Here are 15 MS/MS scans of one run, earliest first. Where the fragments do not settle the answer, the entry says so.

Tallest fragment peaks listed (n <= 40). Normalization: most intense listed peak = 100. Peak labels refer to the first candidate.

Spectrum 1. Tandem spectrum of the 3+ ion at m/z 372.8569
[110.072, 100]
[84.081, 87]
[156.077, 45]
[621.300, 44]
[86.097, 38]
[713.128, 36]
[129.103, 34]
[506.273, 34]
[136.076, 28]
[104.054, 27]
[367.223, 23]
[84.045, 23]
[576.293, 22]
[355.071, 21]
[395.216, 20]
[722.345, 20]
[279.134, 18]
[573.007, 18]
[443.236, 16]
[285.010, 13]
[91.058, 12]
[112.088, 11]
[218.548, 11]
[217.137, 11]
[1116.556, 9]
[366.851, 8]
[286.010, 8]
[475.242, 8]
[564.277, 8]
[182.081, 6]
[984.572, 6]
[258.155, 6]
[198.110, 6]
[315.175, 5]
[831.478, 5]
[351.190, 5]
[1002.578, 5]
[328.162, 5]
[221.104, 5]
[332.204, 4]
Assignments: 182.081 -> y1+, 279.134 -> y2+, 564.277 -> y4+, 621.300 -> y5+, 722.345 -> y6+, 258.155 -> b2+, 395.216 -> b3+, 198.110 -> b3++, 367.223 -> a3+, 366.851 -> precursor-H2O+++, 1116.556 -> precursor+, 84.045 -> imm. E-H2O, 110.072 -> imm. H, 112.088 -> imm. R-NH3, 136.076 -> imm. Y
Best hit: RTHTGERPY, 0.98

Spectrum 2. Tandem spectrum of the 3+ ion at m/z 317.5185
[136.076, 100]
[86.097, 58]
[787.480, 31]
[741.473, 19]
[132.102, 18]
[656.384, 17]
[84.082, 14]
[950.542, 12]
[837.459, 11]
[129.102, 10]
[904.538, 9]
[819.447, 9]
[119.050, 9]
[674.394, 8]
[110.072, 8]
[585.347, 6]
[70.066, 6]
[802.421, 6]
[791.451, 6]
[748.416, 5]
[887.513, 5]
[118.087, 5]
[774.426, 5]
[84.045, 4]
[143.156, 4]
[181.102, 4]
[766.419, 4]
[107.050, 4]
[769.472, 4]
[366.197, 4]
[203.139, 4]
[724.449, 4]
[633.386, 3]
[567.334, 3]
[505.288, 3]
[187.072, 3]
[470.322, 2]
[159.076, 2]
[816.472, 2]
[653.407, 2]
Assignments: 132.102 -> y1+, 203.139 -> y2+, 787.480 -> y7+, 505.288 -> b4+, 633.386 -> b5+, 748.416 -> b6+, 819.447 -> b7+, 769.472 -> y7-H2O+, 366.197 -> b6-NH3++, 802.421 -> b7-NH3+, 791.451 -> a7+, 950.542 -> precursor+, 159.076 -> int DA-CO, 187.072 -> int DA, 470.322 -> int GRKK, 84.082 -> imm. K-NH3, 86.097 -> imm. L/I, 136.076 -> imm. Y
Best hit: YGRKKDAL, 0.85 or something else, 0.15

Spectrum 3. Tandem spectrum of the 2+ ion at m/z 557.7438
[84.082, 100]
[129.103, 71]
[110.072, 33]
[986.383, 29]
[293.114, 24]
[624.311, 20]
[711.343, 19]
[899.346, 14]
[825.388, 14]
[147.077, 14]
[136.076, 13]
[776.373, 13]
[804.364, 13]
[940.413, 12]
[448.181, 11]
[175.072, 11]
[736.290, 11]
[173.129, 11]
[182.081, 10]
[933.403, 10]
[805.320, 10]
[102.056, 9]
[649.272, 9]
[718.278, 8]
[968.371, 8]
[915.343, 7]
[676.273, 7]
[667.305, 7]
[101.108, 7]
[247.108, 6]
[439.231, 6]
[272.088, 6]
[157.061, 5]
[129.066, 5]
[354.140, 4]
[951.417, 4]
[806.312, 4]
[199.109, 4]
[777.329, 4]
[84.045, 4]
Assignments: 182.081 -> y1+, 448.181 -> y3+, 736.290 -> y6+, 899.346 -> y7+, 986.383 -> y8+, 667.305 -> b6+, 804.364 -> b7+, 933.403 -> b8+, 293.114 -> y2-H2O+, 718.278 -> y6-H2O+, 968.371 -> y8-H2O+, 199.109 -> b2-NH3+, 101.108 -> a1+, 776.373 -> a7+, 354.140 -> int SHE, 84.045 -> imm. E-H2O, 84.082 -> imm. K-NH3, 102.056 -> imm. E, 110.072 -> imm. H, 136.076 -> imm. Y
Best hit: KSYSNSHEY, 0.98

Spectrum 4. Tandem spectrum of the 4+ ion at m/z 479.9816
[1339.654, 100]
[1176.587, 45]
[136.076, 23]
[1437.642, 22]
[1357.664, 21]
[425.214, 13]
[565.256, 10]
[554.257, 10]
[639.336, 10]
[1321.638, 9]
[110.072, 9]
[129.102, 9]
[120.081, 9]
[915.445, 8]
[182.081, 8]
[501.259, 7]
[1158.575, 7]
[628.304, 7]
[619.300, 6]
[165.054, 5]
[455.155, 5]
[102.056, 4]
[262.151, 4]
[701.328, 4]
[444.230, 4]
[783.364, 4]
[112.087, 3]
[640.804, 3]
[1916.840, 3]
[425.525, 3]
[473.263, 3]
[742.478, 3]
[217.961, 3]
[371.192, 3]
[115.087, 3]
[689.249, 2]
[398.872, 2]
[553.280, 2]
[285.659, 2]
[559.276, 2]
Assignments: 182.081 -> y1+, 425.214 -> y3+, 783.364 -> y7+, 628.304 -> y12++, 565.256 -> b5+, 619.300 -> y12-H2O++, 501.259 -> b5-CH4SO+, 112.087 -> imm. R-NH3, 120.081 -> imm. F, 136.076 -> imm. Y
Best hit: RM(+15.99)FGGPGTASRPSSSRSY, 0.90

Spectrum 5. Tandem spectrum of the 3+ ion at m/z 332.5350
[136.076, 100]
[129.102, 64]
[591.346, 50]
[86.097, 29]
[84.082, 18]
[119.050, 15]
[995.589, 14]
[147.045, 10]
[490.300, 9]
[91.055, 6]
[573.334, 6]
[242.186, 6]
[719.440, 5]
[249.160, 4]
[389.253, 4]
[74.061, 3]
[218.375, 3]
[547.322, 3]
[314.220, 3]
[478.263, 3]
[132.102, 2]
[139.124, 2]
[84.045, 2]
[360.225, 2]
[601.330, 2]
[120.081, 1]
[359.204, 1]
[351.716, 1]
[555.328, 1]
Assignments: none
Best hit: unknown

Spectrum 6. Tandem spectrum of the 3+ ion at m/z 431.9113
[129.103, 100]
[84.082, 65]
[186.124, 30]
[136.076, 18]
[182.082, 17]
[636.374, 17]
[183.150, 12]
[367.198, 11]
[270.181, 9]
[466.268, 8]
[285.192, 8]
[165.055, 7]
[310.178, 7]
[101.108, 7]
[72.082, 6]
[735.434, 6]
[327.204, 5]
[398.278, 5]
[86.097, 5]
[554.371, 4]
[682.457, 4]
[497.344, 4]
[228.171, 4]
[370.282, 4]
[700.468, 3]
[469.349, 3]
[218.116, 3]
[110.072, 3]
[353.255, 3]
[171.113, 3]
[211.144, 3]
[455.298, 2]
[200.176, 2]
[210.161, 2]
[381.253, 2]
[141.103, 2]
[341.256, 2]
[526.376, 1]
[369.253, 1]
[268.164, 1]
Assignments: none
Best hit: no reliable match
Several fragments fit a peptide of similar m/z: KVGIVGKY [z=2] - 182.082 -> y1+, 228.171 -> b2+, 285.192 -> b3+, 310.178 -> y2+, 367.198 -> y3+, 398.278 -> b4+, 466.268 -> y4+, 497.344 -> b5+, 636.374 -> y6+, 682.457 -> b7+

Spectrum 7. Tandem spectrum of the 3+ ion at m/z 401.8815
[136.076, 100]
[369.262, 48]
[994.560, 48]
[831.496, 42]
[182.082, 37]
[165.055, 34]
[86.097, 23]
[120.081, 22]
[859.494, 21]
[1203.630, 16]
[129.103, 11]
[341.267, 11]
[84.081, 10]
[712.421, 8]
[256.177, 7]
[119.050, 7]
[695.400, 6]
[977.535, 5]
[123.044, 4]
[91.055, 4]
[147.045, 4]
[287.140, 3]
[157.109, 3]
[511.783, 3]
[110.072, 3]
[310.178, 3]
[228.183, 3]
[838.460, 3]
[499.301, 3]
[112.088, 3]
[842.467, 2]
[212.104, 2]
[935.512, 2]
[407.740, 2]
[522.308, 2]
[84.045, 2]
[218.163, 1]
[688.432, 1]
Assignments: 182.082 -> y1+, 712.421 -> b7+, 859.494 -> b8+, 511.783 -> b9++, 695.400 -> b7-NH3+, 842.467 -> b8-NH3+, 831.496 -> a8+, 1203.630 -> precursor+, 86.097 -> imm. L/I, 112.088 -> imm. R-NH3, 120.081 -> imm. F, 136.076 -> imm. Y
Best hit: RSLARAGFYY, 0.85 or something else, 0.15

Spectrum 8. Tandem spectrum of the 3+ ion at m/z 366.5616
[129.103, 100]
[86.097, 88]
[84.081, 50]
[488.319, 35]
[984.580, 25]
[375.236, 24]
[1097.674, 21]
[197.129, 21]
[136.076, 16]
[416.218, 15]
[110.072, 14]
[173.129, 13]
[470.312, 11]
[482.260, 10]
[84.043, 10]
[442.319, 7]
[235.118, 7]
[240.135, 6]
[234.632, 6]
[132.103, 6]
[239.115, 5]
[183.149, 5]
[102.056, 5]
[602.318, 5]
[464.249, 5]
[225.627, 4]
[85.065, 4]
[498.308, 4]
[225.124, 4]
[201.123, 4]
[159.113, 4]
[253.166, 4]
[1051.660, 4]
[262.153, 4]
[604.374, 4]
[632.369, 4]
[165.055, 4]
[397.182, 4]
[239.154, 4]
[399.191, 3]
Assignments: none
Best hit: unidentified

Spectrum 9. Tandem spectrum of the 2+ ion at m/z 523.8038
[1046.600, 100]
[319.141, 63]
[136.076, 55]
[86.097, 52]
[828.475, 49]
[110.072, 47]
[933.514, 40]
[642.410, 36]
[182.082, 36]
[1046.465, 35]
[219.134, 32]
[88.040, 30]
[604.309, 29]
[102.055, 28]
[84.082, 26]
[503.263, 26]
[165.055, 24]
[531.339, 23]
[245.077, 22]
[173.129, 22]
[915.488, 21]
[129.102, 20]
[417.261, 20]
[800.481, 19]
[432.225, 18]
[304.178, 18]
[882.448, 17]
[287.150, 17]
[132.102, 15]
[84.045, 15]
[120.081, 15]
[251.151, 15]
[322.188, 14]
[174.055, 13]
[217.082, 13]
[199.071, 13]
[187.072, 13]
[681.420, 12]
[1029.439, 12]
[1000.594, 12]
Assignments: 132.102 -> y1+, 219.134 -> y2+, 304.178 -> b2+, 417.261 -> b3+, 642.410 -> b5+, 828.475 -> b7+, 287.150 -> b2-NH3+, 681.420 -> b6-H2O+, 800.481 -> a7+, 1046.600 -> precursor+, 84.045 -> imm. E-H2O, 84.082 -> imm. K-NH3, 86.097 -> imm. L/I, 102.055 -> imm. E, 120.081 -> imm. F
Best hit: FRLPKGESL, 0.95

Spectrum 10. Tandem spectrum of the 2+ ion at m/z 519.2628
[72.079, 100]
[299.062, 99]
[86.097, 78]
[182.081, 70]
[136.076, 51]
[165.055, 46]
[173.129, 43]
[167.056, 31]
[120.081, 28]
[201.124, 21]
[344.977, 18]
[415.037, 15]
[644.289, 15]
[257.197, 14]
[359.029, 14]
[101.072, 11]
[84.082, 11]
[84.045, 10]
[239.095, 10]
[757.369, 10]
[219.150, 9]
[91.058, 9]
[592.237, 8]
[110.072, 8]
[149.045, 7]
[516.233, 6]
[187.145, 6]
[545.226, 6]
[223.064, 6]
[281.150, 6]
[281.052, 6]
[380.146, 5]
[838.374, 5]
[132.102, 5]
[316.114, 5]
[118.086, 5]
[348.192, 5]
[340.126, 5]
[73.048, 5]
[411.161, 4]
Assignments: 182.081 -> y1+, 281.150 -> y2+, 201.124 -> b2+, 516.233 -> b5+, 644.289 -> b6+, 757.369 -> b7+, 173.129 -> a2+, 316.114 -> int DEA, 72.079 -> imm. V, 84.045 -> imm. E-H2O, 86.097 -> imm. L/I, 101.072 -> imm. Q, 136.076 -> imm. Y
Best hit: VTDEAQLVY, 0.90

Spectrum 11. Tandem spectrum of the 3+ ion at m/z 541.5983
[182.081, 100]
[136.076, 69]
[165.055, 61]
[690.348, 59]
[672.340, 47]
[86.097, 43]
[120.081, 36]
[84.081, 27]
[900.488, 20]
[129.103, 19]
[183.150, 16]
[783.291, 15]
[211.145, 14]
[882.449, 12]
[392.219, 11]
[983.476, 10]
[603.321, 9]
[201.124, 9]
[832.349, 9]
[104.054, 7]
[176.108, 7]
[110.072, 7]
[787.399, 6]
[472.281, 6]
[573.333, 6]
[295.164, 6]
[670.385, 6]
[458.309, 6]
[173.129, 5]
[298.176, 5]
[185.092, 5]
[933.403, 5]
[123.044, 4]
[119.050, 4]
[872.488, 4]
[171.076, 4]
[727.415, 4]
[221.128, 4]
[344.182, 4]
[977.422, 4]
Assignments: none
Best hit: no reliable match
Several fragments fit a peptide of similar m/z: KTEIMSPLY [z=2] - 182.081 -> y1+, 295.164 -> y2+, 392.219 -> y3+, 603.321 -> b5+, 690.348 -> b6+, 787.399 -> b7+, 900.488 -> b8+

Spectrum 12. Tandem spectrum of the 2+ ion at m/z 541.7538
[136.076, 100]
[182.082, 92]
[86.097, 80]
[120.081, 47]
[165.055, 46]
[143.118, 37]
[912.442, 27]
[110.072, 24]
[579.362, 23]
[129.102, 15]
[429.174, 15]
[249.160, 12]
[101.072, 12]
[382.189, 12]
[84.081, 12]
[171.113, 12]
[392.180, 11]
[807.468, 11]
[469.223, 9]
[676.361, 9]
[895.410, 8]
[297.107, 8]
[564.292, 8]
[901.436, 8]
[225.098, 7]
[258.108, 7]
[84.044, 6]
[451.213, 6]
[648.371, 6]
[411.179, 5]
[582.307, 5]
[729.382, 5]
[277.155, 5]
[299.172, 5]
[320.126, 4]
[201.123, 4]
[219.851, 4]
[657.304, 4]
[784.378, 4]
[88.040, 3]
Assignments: 182.082 -> y1+, 297.107 -> y2+, 382.189 -> b3+, 469.223 -> b4+, 582.307 -> b5+, 729.382 -> b6+, 901.436 -> b8+, 451.213 -> b8++, 564.292 -> b5-H2O+, 201.123 -> int SL, 225.098 -> int HS, 320.126 -> int FGD, 86.097 -> imm. L/I, 88.040 -> imm. D, 110.072 -> imm. H, 120.081 -> imm. F, 136.076 -> imm. Y
Best hit: LMHSLFGDY, 0.95

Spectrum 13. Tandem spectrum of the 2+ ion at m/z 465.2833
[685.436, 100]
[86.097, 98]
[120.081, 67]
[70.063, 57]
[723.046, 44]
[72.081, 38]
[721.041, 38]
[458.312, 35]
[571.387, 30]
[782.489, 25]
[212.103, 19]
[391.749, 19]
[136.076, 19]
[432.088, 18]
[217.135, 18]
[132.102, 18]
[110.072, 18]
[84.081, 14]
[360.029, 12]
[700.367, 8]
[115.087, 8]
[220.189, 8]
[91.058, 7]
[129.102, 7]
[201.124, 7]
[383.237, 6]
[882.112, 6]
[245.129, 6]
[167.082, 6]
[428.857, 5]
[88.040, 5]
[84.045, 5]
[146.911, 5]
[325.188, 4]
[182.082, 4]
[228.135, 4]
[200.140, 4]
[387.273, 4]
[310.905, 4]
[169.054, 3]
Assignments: 132.102 -> y1+, 387.273 -> y3+, 458.312 -> y4+, 685.436 -> y6+, 782.489 -> y7+, 391.749 -> y7++, 245.129 -> b2+, 383.237 -> y7-NH3++, 217.135 -> a2+, 200.140 -> int NL-CO, 212.103 -> int PN, 228.135 -> int NL, 325.188 -> int PNL, 72.081 -> imm. V, 86.097 -> imm. L/I, 120.081 -> imm. F
Best hit: FPNLARVL, 0.90

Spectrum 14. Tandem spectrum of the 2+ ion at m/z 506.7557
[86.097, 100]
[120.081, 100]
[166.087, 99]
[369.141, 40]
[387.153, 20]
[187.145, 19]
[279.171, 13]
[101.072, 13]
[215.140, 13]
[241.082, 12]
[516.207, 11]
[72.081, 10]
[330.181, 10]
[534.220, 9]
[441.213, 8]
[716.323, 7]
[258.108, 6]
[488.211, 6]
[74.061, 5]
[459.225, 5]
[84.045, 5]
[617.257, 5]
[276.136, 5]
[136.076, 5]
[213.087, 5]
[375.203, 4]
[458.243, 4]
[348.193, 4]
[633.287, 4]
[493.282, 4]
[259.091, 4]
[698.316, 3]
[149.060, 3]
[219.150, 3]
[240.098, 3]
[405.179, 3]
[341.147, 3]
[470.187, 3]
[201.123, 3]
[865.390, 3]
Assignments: 166.087 -> y1+, 279.171 -> y2+, 259.091 -> b2+, 387.153 -> b3+, 534.220 -> b4+, 633.287 -> b5+, 241.082 -> b2-H2O+, 369.141 -> b3-H2O+, 516.207 -> b4-H2O+, 716.323 -> b6-H2O+, 187.145 -> int TL-CO, 201.123 -> int VT, 215.140 -> int TL, 240.098 -> int EQ-H2O, 258.108 -> int EQ, 276.136 -> int QF, 330.181 -> int FVT-H2O, 348.193 -> int FVT, 375.203 -> int QFV, 405.179 -> int EQF, 72.081 -> imm. V, 74.061 -> imm. T, 84.045 -> imm. E-H2O, 86.097 -> imm. L/I, 101.072 -> imm. Q, 120.081 -> imm. F
Best hit: EEQFVTLF, 0.95

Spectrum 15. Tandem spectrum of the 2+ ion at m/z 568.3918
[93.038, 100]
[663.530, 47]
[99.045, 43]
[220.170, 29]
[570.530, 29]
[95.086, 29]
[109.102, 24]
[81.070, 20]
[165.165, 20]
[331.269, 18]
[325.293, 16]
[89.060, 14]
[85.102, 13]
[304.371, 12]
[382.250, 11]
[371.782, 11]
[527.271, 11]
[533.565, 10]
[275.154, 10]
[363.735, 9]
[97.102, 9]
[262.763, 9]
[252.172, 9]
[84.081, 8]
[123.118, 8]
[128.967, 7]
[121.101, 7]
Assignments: none
Best hit: none found

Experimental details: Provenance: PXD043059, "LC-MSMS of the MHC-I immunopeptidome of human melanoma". The sample derives from Homo sapiens. Conditions of this sample: extract: MHC class I immunoprecipitated peptides. The spectra come from peptides that were not subjected to protease digestion. Analysis was carried out on orbitrap.